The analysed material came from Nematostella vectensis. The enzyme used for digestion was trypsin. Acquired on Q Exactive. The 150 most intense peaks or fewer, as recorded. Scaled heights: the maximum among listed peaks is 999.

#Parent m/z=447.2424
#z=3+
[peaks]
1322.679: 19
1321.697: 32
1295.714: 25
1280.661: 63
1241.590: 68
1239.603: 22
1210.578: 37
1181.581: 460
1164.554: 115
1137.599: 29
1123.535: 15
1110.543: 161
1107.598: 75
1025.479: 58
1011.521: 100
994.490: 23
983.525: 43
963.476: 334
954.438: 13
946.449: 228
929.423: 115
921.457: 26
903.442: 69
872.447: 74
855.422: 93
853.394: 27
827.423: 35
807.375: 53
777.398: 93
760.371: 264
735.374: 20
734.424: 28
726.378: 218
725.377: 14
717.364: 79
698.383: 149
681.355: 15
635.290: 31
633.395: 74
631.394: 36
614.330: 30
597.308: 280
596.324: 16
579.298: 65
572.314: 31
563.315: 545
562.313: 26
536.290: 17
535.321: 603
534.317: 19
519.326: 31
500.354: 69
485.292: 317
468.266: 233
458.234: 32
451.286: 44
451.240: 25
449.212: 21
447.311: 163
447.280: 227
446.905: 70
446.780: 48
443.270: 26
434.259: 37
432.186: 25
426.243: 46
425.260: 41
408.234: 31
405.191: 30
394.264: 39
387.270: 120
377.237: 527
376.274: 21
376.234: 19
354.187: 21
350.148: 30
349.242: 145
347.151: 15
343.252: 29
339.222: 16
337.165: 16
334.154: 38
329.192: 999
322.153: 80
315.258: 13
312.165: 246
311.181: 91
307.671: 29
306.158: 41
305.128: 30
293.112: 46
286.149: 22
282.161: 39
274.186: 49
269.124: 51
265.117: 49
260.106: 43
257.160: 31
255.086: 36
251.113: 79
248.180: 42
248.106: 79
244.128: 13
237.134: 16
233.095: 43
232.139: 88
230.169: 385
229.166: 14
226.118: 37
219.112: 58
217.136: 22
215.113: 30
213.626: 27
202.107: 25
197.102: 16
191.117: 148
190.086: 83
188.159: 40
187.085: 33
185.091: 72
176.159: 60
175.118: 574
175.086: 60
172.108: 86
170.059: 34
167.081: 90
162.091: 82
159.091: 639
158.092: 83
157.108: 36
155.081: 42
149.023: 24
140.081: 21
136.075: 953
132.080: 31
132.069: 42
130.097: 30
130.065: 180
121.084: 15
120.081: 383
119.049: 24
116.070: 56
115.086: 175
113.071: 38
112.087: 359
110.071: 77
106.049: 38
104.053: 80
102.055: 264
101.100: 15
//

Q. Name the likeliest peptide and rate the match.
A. [+229.1629]-FWYERPGR, 99%

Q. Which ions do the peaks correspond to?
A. 175.118 -> y1+; 232.139 -> y2+; 329.192 -> y3+; 485.292 -> y4+; 614.330 -> y5+; 307.671 -> y5++; 777.398 -> y6+; 963.476 -> y7+; 377.237 -> b1+; 563.315 -> b2+; 726.378 -> b3+; 855.422 -> b4+; 1011.521 -> b5+; 157.108 -> y1-H2O+; 158.092 -> y1-NH3+; 215.113 -> y2-NH3+; 311.181 -> y3-H2O+; 312.165 -> y3-NH3+; 468.266 -> y4-NH3+; 596.324 -> y5-H2O+; 597.308 -> y5-NH3+; 760.371 -> y6-NH3+; 946.449 -> y7-NH3+; 994.490 -> b5-NH3+; 349.242 -> a1+; 535.321 -> a2+; 698.383 -> a3+; 827.423 -> a4+; 983.525 -> a5+; 155.081 -> int. PG; 265.117 -> int. YE-CO; 286.149 -> int. ER; 293.112 -> int. YE; 322.153 -> int. WY-CO; 350.148 -> int. WY; 449.212 -> int. YER; 635.290 -> int. WYER; 102.055 -> E immonium; 112.087 -> R-NH3 immonium; 120.081 -> F immonium; 136.075 -> Y immonium; 159.091 -> W immonium; 230.169 -> intact tag; 121.084 -> F immonium iso1